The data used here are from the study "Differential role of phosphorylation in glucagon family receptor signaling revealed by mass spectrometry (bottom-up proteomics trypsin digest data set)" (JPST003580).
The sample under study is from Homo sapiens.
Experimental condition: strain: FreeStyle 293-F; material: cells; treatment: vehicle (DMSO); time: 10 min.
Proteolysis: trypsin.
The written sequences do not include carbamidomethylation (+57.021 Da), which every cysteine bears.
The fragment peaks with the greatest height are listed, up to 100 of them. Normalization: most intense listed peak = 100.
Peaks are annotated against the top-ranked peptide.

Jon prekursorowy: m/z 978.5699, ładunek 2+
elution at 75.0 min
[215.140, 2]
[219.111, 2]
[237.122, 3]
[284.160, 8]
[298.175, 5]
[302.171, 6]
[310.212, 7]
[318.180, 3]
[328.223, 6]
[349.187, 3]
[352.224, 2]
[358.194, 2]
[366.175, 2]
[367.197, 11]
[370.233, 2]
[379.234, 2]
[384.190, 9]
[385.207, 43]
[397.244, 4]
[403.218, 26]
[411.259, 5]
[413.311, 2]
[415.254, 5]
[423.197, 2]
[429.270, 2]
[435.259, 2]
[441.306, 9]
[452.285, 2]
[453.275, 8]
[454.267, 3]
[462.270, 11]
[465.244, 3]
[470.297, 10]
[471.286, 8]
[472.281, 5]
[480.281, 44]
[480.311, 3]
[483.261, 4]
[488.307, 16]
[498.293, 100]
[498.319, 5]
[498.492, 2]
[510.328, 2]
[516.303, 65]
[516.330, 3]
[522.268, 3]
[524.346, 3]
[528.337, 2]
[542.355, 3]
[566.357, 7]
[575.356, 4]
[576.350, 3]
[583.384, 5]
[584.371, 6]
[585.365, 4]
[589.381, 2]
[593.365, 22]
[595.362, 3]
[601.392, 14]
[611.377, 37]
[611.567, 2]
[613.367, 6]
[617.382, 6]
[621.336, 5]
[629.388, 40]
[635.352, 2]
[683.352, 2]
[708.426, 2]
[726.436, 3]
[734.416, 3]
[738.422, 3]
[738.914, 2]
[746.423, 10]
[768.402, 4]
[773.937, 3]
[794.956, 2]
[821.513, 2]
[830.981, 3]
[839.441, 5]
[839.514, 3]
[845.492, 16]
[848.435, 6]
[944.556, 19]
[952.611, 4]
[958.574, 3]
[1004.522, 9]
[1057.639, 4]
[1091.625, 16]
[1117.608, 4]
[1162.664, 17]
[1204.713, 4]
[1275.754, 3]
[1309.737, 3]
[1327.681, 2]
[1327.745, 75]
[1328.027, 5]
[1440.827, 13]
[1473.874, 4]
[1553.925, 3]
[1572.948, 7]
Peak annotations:
TL internal	215.140
y(2)+	237.122
b(3)-H2O+	284.160
b(3)+	302.171
LTL-H2O internal	310.212
VFA internal	318.180
LTL internal	328.223
VHE internal	366.175
y(3)+	384.190
b(4)-H2O+	385.207
b(4)+	403.218
GVHE internal	423.197
TLTL internal	429.270
LTLI internal	441.306
VHEV internal	465.244
y(4)+	483.261
a(5)+	488.307
b(5)-H2O+	498.293
b(5)+	516.303
a(6)+	601.392
b(6)-H2O+	611.377
PLLGVH internal	617.382
b(6)+	629.388
b(7)-H2O+	708.426
b(7)+	726.436
b(8)-H2O+	821.513
b(8)+	839.514
y(7)+	848.435
b(9)+	952.611
y(9)+	1004.522
y(10)+	1117.608
y(12)-H2O+	1309.737
y(12)+	1327.745
y(13)+	1440.827
b(14)+	1473.874
y(14)+	1553.925
b(15)+	1572.948
Rank 1: STLTLIPLLGVHEVVFAF
Confidence: 0.99
Also possible: -
Elemental formula: C95H150N20O24 | Monoisotopic mass: 1955.1132 Da | Precursor error: +6.2 ppm | Backbone bonds with an ion: 11 of 17 | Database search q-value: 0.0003 | Protein: Glucagon receptor (GCGR, P47871) | Organism: Homo sapiens | Cleavage: one end was not made by the enzyme